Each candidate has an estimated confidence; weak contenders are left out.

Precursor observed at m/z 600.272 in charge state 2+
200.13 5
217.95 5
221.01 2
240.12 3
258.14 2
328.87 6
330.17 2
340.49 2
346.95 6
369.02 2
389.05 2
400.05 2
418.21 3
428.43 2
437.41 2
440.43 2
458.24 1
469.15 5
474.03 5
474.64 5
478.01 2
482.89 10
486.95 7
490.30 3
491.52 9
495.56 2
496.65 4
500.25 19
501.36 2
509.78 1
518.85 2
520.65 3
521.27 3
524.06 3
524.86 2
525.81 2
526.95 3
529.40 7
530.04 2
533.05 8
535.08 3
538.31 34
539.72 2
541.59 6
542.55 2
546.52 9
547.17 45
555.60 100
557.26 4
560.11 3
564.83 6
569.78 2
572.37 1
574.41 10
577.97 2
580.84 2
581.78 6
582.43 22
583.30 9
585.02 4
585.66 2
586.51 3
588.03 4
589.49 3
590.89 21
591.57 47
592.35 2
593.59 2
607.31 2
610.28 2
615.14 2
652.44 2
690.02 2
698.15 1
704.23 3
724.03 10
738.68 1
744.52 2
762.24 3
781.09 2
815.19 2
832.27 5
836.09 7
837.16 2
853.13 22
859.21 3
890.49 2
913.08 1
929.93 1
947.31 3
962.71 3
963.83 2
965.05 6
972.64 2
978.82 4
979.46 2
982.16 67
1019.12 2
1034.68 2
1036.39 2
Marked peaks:
- 217.95: y2
- 346.95: y3
- 832.27: y7
- 1036.39: y9
- 221.01: b2
- 610.28: b5
- 724.03: b6
- 853.13: b7
- 982.16: b8
- 491.52: b8²⁺
- 555.60: b9²⁺
- 328.87: y3-H2O
- 815.19: y7-NH3
- 836.09: b7-NH3
- 590.89: precursor-H2O²⁺
- 837.16: b7-NH3 isotope
Rank 1: YGFKNNEEQA (confident)
PTMs: none
Chemical formula: C52H74N14O19
Theoretical neutral mass: 1198.5255 Da
Matched intensity: 39%
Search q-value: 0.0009

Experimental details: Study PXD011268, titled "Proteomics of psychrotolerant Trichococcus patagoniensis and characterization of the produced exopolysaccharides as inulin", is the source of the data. The biological material was derived from Trichococcus patagoniensis. Conditions of this sample: strain: DSM 18806T; material: cells; treatment: growth at 30 °C; extract: French press lysate, in-gel tryptic digest; fraction: gel slice d. The protease here was trypsin. Acquired on LTQ Orbitrap with CID. Expect fragment mass errors of up to 0.5 m/z.